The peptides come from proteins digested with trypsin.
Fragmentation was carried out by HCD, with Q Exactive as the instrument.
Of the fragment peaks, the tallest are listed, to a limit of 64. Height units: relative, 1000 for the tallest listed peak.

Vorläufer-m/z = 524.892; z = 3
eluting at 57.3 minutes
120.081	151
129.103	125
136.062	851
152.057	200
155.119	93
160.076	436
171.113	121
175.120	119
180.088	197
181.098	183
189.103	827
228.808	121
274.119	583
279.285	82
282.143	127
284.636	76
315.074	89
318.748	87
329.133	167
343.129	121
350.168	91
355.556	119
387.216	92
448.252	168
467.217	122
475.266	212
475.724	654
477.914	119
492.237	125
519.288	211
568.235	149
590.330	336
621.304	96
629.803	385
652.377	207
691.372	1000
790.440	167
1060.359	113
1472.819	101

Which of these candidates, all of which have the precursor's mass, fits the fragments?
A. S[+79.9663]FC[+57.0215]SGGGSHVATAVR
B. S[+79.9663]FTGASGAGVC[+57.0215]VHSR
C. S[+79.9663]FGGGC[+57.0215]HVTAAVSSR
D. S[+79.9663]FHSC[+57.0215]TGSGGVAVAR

The peptide is S[+79.9663]FGGGC[+57.0215]HVTAAVSSR (C). b and y ions matched to peaks: 3 for A, 3 for B, 8 for C and 4 for D.

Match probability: 0.99
Fragment matches: 120.081 [imm. F] | 175.120 [y1] | 274.119 [b3-H3PO4] | 315.074 [b2] | 343.129 [b7-H3PO4(2+)] | 387.216 [y8-NH3(2+)] | 448.252 [y4] | 492.237 [parent-H3PO4(3+)] | 519.288 [y5] | 590.330 [y6] | 629.803 [y13(2+)] | 691.372 [y7] | 790.440 [y8]